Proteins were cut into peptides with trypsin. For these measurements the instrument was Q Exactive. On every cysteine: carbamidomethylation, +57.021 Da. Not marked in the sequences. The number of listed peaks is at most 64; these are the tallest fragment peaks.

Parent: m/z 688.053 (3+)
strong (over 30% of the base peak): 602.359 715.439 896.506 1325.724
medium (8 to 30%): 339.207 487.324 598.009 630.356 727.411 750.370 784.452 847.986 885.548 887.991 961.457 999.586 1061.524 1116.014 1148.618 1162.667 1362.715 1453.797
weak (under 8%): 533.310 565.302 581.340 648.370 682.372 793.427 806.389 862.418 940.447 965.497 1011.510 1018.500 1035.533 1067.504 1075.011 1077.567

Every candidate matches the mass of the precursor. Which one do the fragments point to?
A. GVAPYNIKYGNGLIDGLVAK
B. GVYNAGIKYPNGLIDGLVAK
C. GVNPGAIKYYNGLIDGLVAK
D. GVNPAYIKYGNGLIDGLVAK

(C)
Matched b and y ions per candidate: 5 for A, 6 for B, 11 for C and 7 for D.

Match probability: 99%
Peak annotations: 339.207 is internal PGAI, 487.324 is y5, 598.009 is y17+++, 602.359 is y6, 682.372 is prec-NH3+++, 715.439 is y7, 727.411 is y13++, 847.986 is y16++, 885.548 is y9, 887.991 is y17-NH3++, 896.506 is y17++, 999.586 is y10, 1162.667 is y11, 1325.724 is y12, 1453.797 is y13